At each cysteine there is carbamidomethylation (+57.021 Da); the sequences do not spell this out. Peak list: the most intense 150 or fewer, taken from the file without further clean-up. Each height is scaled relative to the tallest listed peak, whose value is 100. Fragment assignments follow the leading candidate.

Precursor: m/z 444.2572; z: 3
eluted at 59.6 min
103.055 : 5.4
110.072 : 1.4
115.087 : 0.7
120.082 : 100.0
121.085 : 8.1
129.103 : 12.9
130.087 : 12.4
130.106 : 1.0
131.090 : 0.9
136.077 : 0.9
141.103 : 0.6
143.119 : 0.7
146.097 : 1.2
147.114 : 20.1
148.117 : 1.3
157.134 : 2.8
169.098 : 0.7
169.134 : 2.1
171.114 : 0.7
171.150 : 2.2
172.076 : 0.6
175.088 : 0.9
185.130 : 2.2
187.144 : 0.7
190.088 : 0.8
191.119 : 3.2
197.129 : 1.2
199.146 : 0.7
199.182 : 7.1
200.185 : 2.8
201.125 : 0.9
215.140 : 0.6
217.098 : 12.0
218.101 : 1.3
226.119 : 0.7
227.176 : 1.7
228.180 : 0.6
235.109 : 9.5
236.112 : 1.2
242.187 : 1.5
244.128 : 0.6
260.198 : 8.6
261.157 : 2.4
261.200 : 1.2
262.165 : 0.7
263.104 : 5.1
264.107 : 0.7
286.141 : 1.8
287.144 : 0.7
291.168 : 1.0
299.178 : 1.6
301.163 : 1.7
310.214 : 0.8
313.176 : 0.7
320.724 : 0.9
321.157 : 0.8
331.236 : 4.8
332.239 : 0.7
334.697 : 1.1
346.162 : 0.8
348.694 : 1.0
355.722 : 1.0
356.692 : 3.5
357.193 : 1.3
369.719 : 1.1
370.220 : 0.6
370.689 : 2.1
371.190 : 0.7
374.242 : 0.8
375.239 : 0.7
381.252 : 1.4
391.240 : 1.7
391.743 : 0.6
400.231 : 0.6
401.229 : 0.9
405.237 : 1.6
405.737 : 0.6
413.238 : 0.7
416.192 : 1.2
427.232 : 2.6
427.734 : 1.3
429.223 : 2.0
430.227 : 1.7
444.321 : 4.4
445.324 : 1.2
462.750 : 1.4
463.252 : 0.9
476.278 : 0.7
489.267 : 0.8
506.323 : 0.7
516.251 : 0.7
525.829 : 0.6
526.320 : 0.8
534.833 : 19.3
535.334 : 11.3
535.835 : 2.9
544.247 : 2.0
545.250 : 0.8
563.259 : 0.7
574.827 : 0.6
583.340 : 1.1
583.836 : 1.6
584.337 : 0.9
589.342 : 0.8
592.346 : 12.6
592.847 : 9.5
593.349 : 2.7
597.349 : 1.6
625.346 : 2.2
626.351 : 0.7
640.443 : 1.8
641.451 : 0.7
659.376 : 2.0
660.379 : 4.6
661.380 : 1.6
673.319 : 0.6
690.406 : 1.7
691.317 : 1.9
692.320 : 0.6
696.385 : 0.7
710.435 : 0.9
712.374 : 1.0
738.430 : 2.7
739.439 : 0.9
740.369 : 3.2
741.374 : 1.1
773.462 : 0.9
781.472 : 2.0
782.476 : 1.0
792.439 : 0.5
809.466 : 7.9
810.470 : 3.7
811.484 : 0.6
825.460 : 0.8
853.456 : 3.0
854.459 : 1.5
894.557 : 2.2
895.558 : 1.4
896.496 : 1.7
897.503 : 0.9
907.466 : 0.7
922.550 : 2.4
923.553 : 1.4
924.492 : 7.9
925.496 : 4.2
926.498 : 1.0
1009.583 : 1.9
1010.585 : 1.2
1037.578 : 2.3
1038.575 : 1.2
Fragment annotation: 120.08: imm F; 147.11: y1+; 534.83: y10++; 129.10: y1-H2O+; 592.35: y11++; 130.09: y1-NH3+; 535.33: y10++ iso1; 235.11: a2+; 592.85: y11++ iso1; 260.20: y2+; 121.09: imm F iso1; 263.10: b2+; 331.24: y3+; 535.84: y10++ iso2; 157.13: internal LA-CO; 593.35: y11++ iso2; 185.13: internal LA; 169.13: internal PV-CO; 429.22: internal GSRQ; 691.32: b6+; 640.44: y6+; 301.16: internal GSR; 583.84: y11-NH3++; 242.19: y2-H2O+; 381.25: internal PVLA; 148.12: y1+ iso1; 236.11: a2+ iso1; 416.19: internal DGSR; 197.13: internal PV; 261.20: y2+ iso1; 583.34: y11-H2O++; 130.11: y1-H2O+ iso1; 584.34: y11-NH3++ iso1; 320.72: y6++; 131.09: y1-NH3+ iso1; 346.16: b6++; 526.32: y10-NH3++; 310.21: internal PVL; 332.24: y3+ iso1; 641.45: y6+ iso1; 264.11: b2+ iso1; 506.32: y9++; 226.12: internal QP; 563.26: b5+; 525.83: y10-H2O++; 692.32: b6+ iso1
Candidates, best first:
  FDGSRQPVLAIK: secure, 99%
Monoisotopic mass: 1329.7405 Da
Precursor error: +7.0 ppm
Share of listed intensity explained: 61%
Precursor neutral mass: 1329.750 Da
Order not fixed by the main ion series: S4-R5, P7-L9

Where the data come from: Species: Homo sapiens. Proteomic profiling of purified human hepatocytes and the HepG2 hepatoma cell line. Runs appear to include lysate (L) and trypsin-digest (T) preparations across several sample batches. Recorded for this sample: method: Q Exactive, LC-MS/MS. Enzyme: trypsin. Fragmentation mode: HCD.